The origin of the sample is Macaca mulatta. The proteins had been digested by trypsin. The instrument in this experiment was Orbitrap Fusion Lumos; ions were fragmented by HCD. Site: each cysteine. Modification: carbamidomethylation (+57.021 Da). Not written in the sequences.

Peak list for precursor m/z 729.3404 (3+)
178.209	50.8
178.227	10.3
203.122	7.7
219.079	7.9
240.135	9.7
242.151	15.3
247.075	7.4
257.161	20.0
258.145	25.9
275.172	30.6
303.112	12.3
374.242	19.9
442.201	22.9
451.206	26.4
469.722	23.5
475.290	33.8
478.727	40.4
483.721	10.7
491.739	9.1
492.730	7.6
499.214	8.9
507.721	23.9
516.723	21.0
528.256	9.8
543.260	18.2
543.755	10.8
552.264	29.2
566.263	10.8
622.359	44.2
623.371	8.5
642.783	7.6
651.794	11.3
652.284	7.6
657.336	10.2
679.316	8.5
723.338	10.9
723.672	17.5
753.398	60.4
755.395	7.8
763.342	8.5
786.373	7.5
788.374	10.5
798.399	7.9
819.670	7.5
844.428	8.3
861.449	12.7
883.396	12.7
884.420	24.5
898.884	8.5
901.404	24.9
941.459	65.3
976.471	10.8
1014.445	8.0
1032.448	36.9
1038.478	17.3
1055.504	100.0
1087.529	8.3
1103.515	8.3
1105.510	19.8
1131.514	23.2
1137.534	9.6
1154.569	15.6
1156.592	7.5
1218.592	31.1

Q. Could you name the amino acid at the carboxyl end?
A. K = lysine.

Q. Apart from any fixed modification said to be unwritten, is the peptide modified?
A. Modifications to report: none.

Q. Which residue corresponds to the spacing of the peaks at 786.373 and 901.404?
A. gap=115.031; residue=aspartate (D); residue mass=115.027

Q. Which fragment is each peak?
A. 275.172 y2, 374.242 y3, 475.290 y4, 622.359 y5, 753.398 y6, 941.459 y8, 1055.504 y9, 528.256 y9++, 1154.569 y10, 786.373 b6, 901.404 b7, 451.206 b7++, 1032.448 b8, 516.723 b8++, 1131.514 b9, 566.263 b9++, 651.794 b11++, 257.161 y2-H2O, 258.145 y2-NH3, 1038.478 y9-NH3, 1137.534 y10-NH3, 883.396 b7-H2O, 442.201 b7-H2O++, 1014.445 b8-H2O, 507.721 b8-H2O++, 642.783 b11-H2O++, 1103.515 a9, 723.338 precursor-H2O+++, 723.672 precursor-NH3+++, 219.079 int DM-CO, 247.075 int DM, 303.112 int NGM

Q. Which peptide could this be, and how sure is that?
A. EDKREQDMVNGMMFTVQK
Estimated confidence: high

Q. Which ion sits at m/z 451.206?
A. m/z 451.206 = b7++; the first 7 residues (EDKREQD), charge 2+.